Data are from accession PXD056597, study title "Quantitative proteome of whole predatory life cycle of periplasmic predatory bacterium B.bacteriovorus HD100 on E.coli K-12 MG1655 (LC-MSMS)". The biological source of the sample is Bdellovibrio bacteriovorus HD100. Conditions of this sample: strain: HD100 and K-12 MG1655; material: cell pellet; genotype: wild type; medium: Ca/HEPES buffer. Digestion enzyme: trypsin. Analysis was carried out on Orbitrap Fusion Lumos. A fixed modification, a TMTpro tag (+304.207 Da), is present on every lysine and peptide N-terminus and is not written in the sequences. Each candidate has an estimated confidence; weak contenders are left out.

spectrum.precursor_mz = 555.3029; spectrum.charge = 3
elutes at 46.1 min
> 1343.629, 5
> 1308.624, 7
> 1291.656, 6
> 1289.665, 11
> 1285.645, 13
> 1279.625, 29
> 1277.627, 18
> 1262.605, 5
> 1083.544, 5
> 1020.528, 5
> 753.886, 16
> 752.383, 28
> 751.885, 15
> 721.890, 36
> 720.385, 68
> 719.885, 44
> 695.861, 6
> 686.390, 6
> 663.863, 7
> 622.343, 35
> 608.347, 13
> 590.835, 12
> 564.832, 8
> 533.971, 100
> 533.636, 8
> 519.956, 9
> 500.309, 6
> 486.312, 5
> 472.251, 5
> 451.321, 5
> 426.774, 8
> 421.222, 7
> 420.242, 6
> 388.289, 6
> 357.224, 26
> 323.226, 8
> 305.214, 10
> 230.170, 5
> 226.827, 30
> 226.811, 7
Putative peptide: DKFEDM[+15.9949]VR
Confidence: 90%
Modified residues: oxidation on M6
Monoisotopic mass: 1662.8896 Da
Explained intensity: 33%
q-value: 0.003
Species: Bdellovibrio bacteriovorus
Neutral mass: 1662.887 Da
Identified fragments:
> 1343.629, 5 [?]
> 1308.624, 7 [?]
> 1291.656, 6 [?]
> 1289.665, 11 [?]
> 1285.645, 13 [?]
> 1279.625, 29 [?]
> 1277.627, 18 [?]
> 1262.605, 5 [?]
> 1083.544, 5 [?]
> 1020.528, 5 [?]
> 753.886, 16 [?]
> 752.383, 28 [?]
> 751.885, 15 [?]
> 721.890, 36 [?]
> 720.385, 68 [?]
> 719.885, 44 [?]
> 695.861, 6 [b6++]
> 686.390, 6 [?]
> 663.863, 7 [?]
> 622.343, 35 [b5++]
> 608.347, 13 [?]
> 590.835, 12 [?]
> 564.832, 8 [b4++]
> 533.971, 100 [precursor-CH4SO+++]
> 533.636, 8 [?]
> 519.956, 9 [?]
> 500.309, 6 [b3++]
> 486.312, 5 [?]
> 472.251, 5 [y4-CH4SO]
> 451.321, 5 [?]
> 426.774, 8 [b2++]
> 421.222, 7 [y3]
> 420.242, 6 [b1]
> 388.289, 6 [?]
> 357.224, 26 [y3-CH4SO]
> 323.226, 8 [?]
> 305.214, 10 [whole tag]
> 230.170, 5 [?]
> 226.827, 30 [?]
> 226.811, 7 [?]